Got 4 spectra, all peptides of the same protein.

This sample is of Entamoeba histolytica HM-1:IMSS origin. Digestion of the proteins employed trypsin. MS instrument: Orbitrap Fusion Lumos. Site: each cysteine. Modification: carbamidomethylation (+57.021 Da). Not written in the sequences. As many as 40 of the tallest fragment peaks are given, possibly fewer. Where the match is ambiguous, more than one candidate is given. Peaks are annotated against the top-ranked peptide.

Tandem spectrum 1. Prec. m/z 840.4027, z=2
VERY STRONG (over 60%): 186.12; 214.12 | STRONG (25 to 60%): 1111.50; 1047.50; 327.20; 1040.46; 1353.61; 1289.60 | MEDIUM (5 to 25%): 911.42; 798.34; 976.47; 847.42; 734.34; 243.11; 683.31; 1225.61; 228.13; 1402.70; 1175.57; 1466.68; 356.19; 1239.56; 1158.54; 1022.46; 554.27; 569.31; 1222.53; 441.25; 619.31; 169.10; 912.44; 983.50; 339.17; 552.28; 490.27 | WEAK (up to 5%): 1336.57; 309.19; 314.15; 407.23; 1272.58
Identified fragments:
mz,ion
407.23,y3+ +M(ox)IK
554.27,y4+ +M(ox)
683.31,y5+ +E
798.34,y6+ +D
911.42,y7+ +L
1040.46,y8+ +E
1111.50,y9+ +A
1239.56,y10+ +Q
1353.61,y11+ +N
1466.68,y12+ +L
214.12,b2+ +NV
327.20,b3+ +L
441.25,b4+ +N
569.31,b5+ +Q
490.27,y4-CH4SO+
619.31,y5-CH4SO+
734.34,y6-CH4SO+
847.42,y7-CH4SO+
976.47,y8-CH4SO+
1022.46,y8-H2O+
1047.50,y9-CH4SO+
1175.57,y10-CH4SO+
1222.53,y10-NH3+
1289.60,y11-CH4SO+
1336.57,y11-NH3+
309.19,b3-H2O+
552.28,b5-NH3+
186.12,a2+
228.13,internal LN
243.11,internal NQ
314.15,internal NQA
356.19,internal LNQ
Suggested sequence: NVLNQAELDEM(ox)M(ox)IK
Confidence: 0.99

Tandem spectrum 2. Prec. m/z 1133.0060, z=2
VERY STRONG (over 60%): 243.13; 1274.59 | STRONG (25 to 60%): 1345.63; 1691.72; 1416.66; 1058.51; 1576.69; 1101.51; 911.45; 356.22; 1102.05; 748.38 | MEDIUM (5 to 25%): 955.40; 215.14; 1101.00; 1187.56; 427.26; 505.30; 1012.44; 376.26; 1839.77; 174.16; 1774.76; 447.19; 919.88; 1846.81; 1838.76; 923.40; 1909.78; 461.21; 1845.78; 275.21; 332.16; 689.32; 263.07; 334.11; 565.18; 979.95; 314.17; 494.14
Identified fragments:
mz,ion
275.21,y2+ +KK
376.26,y3+ +T
505.30,y4+ +E
748.38,y6+ +NE
911.45,y7+ +Y
1058.51,y8+ +F
1187.56,y9+ +E
1274.59,y10+ +S
1345.63,y11+ +A
1416.66,y12+ +A
1576.69,y13+ +C
1691.72,y14+ +D
1838.76,y15+ +M(ox)
919.88,y15++
1909.78,y16+ +A
955.40,y16++
243.13,b2+ +IE
356.22,b3+ +I
427.26,b4+ +A
689.32,b6+ +M(ox)D
1774.76,y15-CH4SO+
923.40,y16-CH4SO++
215.14,a2+
1101.00,precursor-CH4SO++
263.07,internal M(ox)D
314.17,internal EIA
332.16,internal IAM(ox)
334.11,internal AM(ox)D
447.19,internal IAM(ox)D
461.21,internal EIAM(ox)
494.14,internal AM(ox)DC
1101.51,precursor-CH4SO++ 13C
1839.77,y15+ 13C
Suggested sequence: IEIAM(ox)DCAASEFYNEETKK
Confidence: 0.99

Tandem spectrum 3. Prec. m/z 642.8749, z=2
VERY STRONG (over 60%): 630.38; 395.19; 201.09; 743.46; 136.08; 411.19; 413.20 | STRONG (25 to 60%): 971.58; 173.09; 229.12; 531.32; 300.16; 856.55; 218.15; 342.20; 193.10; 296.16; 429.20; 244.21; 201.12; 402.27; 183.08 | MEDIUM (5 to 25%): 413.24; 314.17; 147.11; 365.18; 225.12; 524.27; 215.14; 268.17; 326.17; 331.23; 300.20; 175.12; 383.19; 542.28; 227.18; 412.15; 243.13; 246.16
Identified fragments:
mz,ion
147.11,y1+ +K
218.15,y2+ +A
331.23,y3+ +I
402.27,y4+ +A
531.32,y5+ +E
630.38,y6+ +V
743.46,y7+ +L
856.55,y8+ +L
971.58,y9+ +D
201.09,b2+ +EA
314.17,b3+ +L
429.20,b4+ +D
542.28,b5+ +L
201.12,y2-NH3+
183.08,b2-H2O+
296.16,b3-H2O+
411.19,b4-H2O+
524.27,b5-H2O+
173.09,a2+
227.18,internal LL
229.12,internal LD
300.16,internal ALD
342.20,internal LDL
413.24,internal ALDL
Suggested sequence: EALDLLVEAIAK
Confidence: 0.99

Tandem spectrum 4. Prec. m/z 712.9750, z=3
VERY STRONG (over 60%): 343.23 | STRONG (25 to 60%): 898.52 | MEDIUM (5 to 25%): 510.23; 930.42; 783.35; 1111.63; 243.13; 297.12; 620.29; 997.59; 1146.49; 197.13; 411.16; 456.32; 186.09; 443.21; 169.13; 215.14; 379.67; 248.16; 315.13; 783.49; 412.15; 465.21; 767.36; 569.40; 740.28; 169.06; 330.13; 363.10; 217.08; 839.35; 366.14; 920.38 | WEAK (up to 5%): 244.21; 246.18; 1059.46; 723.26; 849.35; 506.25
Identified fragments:
mz,ion
248.16,y2+ +TK
506.25,y4+ +EE
620.29,y5+ +N
783.35,y6+ +Y
930.42,y7+ +F
1059.46,y8+ +E
1146.49,y9+ +S
243.13,b2+ +IE
849.35,b7+
920.38,b8+ +A
215.14,a2+
Suggested sequence: IEIAM(ox)DCAASEFYNEETK
Confidence: 0.99
Further peaks fit a co-eluting peptide: EGQNVDDVLIPVK [z=2] - y2+ 246.18, b3+ 315.13, y3+ 343.23, y4+ 456.32, y5+ 569.40, y7+ 783.49, y8+ 898.52, y9+ 997.59, y10+ 1111.63

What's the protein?
Enolase 1 (ENO, P51555).

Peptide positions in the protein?
NVLNQAELDEMMIK (81-94), EALDLLVEAIAK (220-231), IEIAMDCAASEFYNEETK (238-255), IEIAMDCAASEFYNEETKK (238-256).

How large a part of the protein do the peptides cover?
They account for 45 of the protein's 436 residues (10%).